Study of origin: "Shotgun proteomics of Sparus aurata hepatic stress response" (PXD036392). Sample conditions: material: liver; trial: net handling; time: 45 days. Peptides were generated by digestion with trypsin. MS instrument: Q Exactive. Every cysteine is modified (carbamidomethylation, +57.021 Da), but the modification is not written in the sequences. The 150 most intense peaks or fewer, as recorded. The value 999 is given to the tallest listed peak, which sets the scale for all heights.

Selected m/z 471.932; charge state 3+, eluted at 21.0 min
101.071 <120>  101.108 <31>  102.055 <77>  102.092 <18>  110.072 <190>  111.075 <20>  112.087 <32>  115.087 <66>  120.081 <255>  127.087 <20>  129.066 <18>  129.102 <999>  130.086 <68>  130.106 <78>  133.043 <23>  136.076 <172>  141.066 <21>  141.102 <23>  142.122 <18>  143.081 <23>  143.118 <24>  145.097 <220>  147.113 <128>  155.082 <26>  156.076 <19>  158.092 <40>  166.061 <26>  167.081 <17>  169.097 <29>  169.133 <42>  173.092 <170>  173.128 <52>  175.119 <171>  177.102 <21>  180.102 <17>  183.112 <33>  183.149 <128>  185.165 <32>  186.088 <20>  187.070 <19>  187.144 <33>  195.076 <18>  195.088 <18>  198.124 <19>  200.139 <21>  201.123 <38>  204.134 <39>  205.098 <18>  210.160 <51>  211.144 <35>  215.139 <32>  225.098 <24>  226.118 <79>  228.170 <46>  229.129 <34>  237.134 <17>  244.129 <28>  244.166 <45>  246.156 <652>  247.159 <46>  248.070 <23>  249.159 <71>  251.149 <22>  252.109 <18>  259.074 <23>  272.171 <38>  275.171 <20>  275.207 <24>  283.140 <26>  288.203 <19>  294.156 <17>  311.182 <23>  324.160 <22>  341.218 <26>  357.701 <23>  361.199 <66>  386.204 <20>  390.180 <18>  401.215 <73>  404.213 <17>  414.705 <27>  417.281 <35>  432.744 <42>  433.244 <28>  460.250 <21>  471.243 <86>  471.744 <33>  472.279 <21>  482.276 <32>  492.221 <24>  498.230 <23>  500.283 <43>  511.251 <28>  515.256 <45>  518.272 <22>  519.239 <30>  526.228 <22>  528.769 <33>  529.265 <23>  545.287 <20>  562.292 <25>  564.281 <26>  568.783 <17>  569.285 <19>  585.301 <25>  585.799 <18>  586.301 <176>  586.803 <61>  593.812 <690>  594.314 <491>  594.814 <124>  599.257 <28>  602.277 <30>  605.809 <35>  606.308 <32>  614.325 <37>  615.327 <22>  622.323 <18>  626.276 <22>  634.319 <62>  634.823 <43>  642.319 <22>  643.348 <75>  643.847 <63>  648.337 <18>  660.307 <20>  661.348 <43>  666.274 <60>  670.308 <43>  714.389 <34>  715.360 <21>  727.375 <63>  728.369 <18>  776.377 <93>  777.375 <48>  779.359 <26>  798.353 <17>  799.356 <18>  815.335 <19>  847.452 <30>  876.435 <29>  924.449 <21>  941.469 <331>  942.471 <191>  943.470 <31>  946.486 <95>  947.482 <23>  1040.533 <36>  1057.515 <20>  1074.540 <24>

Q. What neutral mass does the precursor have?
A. A neutral mass of 1412.774 Da follows from (m/z − 1.00728) × 3.

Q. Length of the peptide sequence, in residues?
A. Residue count: 13.

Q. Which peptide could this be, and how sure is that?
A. KVPGRVSTEVDAR
ID confidence: 0.99
Not ruled out: none

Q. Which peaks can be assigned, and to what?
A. [(175.119, "y1"), (246.156, "y2"), (460.250, "y4"), (876.435, "y8"), (545.287, "y10++"), (593.812, "y11++"), (643.348, "y12++"), (228.170, "b2"), (158.092, "y1-NH3"), (229.129, "y2-NH3"), (585.301, "y11-NH3++"), (210.160, "b2-H2O"), (211.144, "b2-NH3"), (183.112, "b4-NH3++"), (101.108, "a1"), (311.182, "internal PGR"), (102.055, "immonium E"), (112.087, "immonium R-NH3"), (247.159, "y2 13C"), (585.799, "y11-NH3++ 13C"), (594.314, "y11++ 13C"), (594.814, "y11++ 13C2"), (643.847, "y12++ 13C")]
Likely co-fragmented peptide: YLM[Oxidation]DEGAK/2 at m/z 471.72, with y1 147.113, y3 275.171, y4 404.213, y5 519.239, y6 666.274, y7 779.359